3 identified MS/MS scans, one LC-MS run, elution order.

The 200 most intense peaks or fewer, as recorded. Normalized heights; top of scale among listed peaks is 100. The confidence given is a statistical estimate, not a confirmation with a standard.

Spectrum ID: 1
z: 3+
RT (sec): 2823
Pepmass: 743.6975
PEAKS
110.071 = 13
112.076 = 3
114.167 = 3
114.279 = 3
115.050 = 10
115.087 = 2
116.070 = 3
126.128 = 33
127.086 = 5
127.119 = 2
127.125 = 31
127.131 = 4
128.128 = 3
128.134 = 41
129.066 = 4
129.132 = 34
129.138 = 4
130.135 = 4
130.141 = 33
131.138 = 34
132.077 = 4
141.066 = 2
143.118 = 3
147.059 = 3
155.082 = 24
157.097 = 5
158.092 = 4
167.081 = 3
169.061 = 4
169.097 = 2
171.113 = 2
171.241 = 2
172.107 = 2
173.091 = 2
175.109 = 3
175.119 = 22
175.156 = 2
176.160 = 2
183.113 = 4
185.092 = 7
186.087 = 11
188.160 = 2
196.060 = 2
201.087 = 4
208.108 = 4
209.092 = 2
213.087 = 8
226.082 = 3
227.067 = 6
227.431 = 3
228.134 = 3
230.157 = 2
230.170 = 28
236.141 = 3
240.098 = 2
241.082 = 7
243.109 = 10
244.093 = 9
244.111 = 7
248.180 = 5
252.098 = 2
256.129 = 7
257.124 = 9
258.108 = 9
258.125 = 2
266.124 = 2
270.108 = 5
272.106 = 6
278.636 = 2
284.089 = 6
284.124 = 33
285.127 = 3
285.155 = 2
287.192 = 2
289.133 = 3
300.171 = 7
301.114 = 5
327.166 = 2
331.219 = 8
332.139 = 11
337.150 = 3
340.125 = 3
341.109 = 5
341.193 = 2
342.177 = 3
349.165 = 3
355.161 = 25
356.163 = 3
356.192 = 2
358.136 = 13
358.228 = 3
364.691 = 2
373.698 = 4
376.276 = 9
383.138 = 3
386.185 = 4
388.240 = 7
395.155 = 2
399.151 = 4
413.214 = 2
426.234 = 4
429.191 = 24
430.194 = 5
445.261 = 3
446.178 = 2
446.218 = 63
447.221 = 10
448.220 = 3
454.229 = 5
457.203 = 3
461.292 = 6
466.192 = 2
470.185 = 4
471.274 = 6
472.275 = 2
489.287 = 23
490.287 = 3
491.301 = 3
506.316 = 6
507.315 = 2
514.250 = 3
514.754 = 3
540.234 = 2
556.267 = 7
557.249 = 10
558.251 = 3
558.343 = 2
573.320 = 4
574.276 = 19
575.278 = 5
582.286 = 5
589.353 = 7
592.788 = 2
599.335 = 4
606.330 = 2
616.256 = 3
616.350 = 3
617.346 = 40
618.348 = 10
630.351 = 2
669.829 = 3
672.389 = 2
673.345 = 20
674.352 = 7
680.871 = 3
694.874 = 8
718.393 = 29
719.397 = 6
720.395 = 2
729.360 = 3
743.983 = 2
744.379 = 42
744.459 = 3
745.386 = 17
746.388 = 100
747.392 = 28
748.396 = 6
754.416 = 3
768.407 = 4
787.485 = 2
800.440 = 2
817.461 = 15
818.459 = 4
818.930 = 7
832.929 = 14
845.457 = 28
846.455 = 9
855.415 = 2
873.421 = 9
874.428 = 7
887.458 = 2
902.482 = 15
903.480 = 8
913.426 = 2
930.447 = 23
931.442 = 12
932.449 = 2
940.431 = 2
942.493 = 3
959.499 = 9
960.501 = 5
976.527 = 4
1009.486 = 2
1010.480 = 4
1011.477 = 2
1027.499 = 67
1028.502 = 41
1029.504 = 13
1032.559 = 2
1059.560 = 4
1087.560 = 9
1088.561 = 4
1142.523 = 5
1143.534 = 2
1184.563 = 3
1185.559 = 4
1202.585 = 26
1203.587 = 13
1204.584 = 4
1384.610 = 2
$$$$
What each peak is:
115.050: int. GG
126.128: reporter
127.086: int. PG-CO
127.119: reporter
127.125: reporter
127.131: reporter
128.128: reporter
128.134: reporter
129.132: reporter
129.138: reporter
130.135: reporter
130.141: reporter
131.138: reporter
143.118: int. AV-CO
155.082: int. PG
157.097: int. VG
158.092: y1-NH3
171.113: int. AV
173.091: int. EA-CO
175.119: y1
185.092: int. DP-CO
186.087: int. GQ
201.087: int. EA
213.087: int. DP
228.134: int. VQ
230.170: intact tag
240.098: int. QE-H2O
243.109: int. GGQ
244.093: int. QD
244.111: int. PC[+71.0371]-CO
258.108: int. QE
270.108: int. DPG
272.106: int. PC[+71.0371]
284.124: int. PGE
285.127: int. PGE isotope
301.114: int. GQD
331.219: b1
332.139: y2-NH3
342.177: int. VGGQ
349.165: y2
355.161: int. PGEA
356.163: int. PGEA isotope
358.136: int. GGQD
388.240: b2
399.151: int. DPGE
429.191: y3-NH3
430.194: y3-NH3 isotope
446.218: y3
447.221: y3 isotope
448.220: y3 2nd isotope
454.229: int. PGEAV
461.292: a3
471.274: b3-H2O
472.275: b3-H2O isotope
489.287: b3
490.287: b3 isotope
514.250: y9 2+
514.754: y9 2+ isotope
556.267: y4-H2O
557.249: y4-NH3
558.251: y4-NH3 isotope
574.276: y4
575.278: y4 isotope
582.286: int. PGEAVQ
589.353: a4
599.335: b4-H2O
617.346: b4
618.348: b4 isotope
673.345: y5
674.352: y5 isotope
718.393: a5
719.397: a5 isotope
720.395: a5 2nd isotope
729.360: b5-NH3
746.388: b5
747.392: b5 isotope
748.396: b5 2nd isotope
817.461: a6
818.459: a6 isotope
845.457: b6
846.455: b6 isotope
855.415: y7-H2O
873.421: y7
874.428: y7 isotope
902.482: b7
903.480: b7 isotope
913.426: y8-NH3
930.447: y8
959.499: b8
960.501: b8 isotope
1009.486: y9-H2O
1010.480: y9-NH3
1011.477: y9-NH3 isotope
1027.499: y9
1028.502: y9 isotope
1029.504: y9 2nd isotope
1059.560: a9
1087.560: b9
1088.561: b9 isotope
1142.523: y10
1143.534: y10 isotope
1185.559: b10-NH3
1202.585: b10
1203.587: b10 isotope
1204.584: b10 2nd isotope
Potential peptides:
1. [+229.1629]-TGTQEVGGQDPGEAVQPC[+71.0371]R 0.90
From protein: Opioid growth factor receptor (OGFR, Q9NZT2)

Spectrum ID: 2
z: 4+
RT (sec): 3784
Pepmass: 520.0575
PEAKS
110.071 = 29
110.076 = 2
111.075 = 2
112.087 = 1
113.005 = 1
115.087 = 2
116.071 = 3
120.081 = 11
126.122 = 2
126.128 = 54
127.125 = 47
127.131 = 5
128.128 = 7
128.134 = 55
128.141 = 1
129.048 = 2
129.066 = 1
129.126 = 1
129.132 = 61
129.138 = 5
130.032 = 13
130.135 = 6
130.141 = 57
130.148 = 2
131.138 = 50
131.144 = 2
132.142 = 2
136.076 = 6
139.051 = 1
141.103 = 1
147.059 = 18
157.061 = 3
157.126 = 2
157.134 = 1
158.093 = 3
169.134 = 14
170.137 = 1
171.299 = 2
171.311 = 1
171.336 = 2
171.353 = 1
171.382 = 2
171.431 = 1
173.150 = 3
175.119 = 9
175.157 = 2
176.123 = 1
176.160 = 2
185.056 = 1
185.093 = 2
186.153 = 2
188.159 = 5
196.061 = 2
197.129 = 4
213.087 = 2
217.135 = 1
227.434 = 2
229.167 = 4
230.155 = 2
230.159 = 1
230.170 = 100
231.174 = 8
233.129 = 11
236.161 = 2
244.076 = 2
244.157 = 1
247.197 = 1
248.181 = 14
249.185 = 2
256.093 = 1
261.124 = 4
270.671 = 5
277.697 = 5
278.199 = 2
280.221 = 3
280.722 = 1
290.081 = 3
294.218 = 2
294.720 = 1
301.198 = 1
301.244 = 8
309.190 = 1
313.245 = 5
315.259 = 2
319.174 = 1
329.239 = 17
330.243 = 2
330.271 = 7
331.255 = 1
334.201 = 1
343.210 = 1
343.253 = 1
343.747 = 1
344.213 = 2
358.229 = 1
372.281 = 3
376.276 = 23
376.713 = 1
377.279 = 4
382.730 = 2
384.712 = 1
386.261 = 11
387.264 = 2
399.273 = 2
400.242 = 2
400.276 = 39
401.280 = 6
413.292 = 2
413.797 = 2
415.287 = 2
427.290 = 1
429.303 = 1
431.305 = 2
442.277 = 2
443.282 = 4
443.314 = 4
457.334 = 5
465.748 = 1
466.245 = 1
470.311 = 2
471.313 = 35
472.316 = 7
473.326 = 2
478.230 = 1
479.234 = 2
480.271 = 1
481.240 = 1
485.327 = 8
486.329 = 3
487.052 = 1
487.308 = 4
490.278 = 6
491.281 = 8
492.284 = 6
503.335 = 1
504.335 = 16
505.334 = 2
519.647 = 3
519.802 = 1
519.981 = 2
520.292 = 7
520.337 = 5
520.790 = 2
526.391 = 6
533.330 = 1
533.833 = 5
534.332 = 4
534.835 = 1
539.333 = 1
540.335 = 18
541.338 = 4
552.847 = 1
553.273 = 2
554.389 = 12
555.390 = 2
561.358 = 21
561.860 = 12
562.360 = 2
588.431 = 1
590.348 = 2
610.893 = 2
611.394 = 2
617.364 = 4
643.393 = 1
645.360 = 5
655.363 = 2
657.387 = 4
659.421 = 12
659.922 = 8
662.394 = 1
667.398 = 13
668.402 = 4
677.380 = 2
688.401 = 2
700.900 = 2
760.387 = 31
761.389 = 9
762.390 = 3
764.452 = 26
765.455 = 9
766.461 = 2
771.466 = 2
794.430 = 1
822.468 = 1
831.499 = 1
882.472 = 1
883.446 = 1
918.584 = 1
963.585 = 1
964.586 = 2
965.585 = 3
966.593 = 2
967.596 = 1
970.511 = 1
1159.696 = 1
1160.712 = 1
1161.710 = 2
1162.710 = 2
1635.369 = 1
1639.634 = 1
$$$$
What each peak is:
126.122: reporter
126.128: reporter
127.125: reporter
127.131: reporter
128.128: reporter
128.134: reporter
128.141: reporter
129.126: reporter
129.132: reporter
129.138: reporter
130.135: reporter
130.141: reporter
130.148: reporter
131.138: reporter
131.144: reporter
132.142: reporter isotope
136.076: imm Y
230.170: intact tag
231.174: intact tag isotope
244.157: y2-NH3 2+
301.244: a1
329.239: b1
330.243: b1 isotope
334.201: y3 2+
372.281: a2
376.276: y1
377.279: y1 isotope
382.730: y4 2+
400.276: b2
401.280: b2 isotope
443.314: a3
471.313: b3
472.316: b3 isotope
487.308: y2-NH3
504.335: y2
505.334: y2 isotope
552.847: y5-NH3 2+
554.389: int. PVK[+229.1629]
555.390: int. PVK[+229.1629] isotope
561.358: y5 2+
561.860: y5 2+ isotope
562.360: y5 2+ 2nd isotope
610.893: y6 2+
611.394: y6 2+ isotope
617.364: a4
645.360: b4
657.387: b8 2+
659.421: y7 2+
659.922: y7 2+ isotope
667.398: y3
668.402: y3 isotope
760.387: b5
761.389: b5 isotope
762.390: b5 2nd isotope
764.452: y4
765.455: y4 isotope
766.461: y4 2nd isotope
Potential peptides:
1. [+229.1629]-VAAC[+71.0371]DPVK[+229.1629]PYQK[+229.1629] 0.90
From protein: Polypeptide N-acetylgalactosaminyltransferase 5 (GALNT5, Q7Z7M9)

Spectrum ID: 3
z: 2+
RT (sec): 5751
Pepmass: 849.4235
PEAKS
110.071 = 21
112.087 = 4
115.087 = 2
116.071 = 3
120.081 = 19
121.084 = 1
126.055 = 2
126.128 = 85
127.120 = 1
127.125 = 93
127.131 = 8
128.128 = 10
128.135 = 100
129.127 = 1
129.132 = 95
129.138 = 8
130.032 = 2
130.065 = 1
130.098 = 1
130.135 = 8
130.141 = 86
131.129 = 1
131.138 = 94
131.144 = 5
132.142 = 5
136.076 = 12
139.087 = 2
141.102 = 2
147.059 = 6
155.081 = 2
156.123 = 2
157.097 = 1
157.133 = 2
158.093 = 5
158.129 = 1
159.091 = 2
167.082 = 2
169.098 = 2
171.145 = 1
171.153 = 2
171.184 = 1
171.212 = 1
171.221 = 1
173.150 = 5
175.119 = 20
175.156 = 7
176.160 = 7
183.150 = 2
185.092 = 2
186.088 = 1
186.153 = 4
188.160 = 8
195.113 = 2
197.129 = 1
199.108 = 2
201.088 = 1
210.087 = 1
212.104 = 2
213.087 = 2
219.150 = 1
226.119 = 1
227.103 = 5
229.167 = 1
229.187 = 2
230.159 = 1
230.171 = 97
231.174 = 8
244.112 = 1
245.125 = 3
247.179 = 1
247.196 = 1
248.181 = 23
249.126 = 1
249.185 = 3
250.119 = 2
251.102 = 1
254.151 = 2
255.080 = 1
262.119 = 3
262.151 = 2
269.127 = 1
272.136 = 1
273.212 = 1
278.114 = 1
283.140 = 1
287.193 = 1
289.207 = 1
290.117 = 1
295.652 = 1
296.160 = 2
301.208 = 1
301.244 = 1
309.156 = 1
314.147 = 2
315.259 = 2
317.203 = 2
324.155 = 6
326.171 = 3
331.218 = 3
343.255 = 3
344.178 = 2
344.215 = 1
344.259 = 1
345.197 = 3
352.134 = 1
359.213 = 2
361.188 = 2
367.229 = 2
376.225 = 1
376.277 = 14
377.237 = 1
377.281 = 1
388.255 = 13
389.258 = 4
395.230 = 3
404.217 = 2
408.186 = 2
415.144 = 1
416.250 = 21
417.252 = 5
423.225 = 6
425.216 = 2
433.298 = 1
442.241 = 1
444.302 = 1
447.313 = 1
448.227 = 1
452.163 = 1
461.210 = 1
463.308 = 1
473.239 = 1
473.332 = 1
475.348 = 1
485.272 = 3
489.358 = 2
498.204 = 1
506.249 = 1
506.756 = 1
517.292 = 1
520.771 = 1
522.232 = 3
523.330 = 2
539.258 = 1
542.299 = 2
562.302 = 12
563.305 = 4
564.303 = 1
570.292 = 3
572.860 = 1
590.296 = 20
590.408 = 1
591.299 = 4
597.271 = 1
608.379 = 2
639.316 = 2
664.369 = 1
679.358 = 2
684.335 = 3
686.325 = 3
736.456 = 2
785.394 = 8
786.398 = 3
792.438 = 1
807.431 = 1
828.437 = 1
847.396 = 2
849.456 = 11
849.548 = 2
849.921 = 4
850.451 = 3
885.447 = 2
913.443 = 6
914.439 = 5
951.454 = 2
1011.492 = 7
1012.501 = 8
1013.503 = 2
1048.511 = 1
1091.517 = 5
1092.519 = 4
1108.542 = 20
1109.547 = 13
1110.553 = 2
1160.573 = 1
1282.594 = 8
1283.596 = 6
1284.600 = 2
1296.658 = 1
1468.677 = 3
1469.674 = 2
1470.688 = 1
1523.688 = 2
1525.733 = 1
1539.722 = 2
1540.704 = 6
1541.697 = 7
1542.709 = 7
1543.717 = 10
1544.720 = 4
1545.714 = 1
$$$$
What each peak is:
112.087: imm R-NH3
120.081: imm F
121.084: imm F isotope
126.128: reporter
127.120: reporter
127.125: reporter
127.131: reporter
128.128: reporter
128.135: reporter
129.127: reporter
129.132: reporter
129.138: reporter
130.135: reporter
130.141: reporter
131.138: reporter
131.144: reporter
132.142: reporter isotope
136.076: imm Y
158.093: y1-NH3
159.091: imm W
175.119: y1
230.171: intact tag
231.174: intact tag isotope
245.125: y2-NH3
262.151: y2
324.155: int. PPE
326.171: int. PEV
361.188: int. VFN
388.255: a1
389.258: a1 isotope
408.186: y3-NH3
416.250: b1
417.252: b1 isotope
423.225: int. PPEV
425.216: y3
473.239: int. PEVF
498.204: int. C[+71.0371]PPE
506.249: y8 2+
522.232: y4-NH3
539.258: y4
562.302: a2
563.305: a2 isotope
564.303: a2 2nd isotope
570.292: int. PPEVF
590.296: b2
591.299: b2 isotope
684.335: int. PPEVFN
686.325: y5
785.394: y6
786.398: y6 isotope
885.447: a5
913.443: b5
914.439: b5 isotope
1011.492: y8
1012.501: y8 isotope
1013.503: y8 2nd isotope
1091.517: y9-NH3
1092.519: y9-NH3 isotope
1108.542: y9
1109.547: y9 isotope
1110.553: y9 2nd isotope
1282.594: y10
1283.596: y10 isotope
1284.600: y10 2nd isotope
Potential peptides:
1. [+229.1629]-WC[+71.0371]PPEVFNYSR 0.90
From protein: Tyrosine-protein kinase Tec (TEC, P42680)

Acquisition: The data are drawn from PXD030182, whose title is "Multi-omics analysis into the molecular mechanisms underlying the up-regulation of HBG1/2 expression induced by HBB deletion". Sampled organism(s): Homo sapiens. The study asks how homozygous knockout of HBB in the human erythroid progenitor cell line HUDEP2 leads to up-regulation of HBG1/2 (fetal globin). Wild-type and HBB-knockout cells (three biological replicates each) were compared by ATAC-seq, RNA-seq, TMT-labelled proteomics and TiO2-enriched phosphoproteomics. FASP trypsin digestion, 6-plex TMT labelling, HPLC peptide fractionation, TiO2 phosphopeptide enrichment; nano-LC (EASY-nLC 1000) C18 gradient with formic acid/acetonitrile, Orbitrap Exploris 480, DDA top-15 HCD. Recorded for this sample: strain: HUDEP2; material: cells; mixed conditions: wild type and HBB knockout. The protease used was trypsin. The experiment used HCD for fragmentation.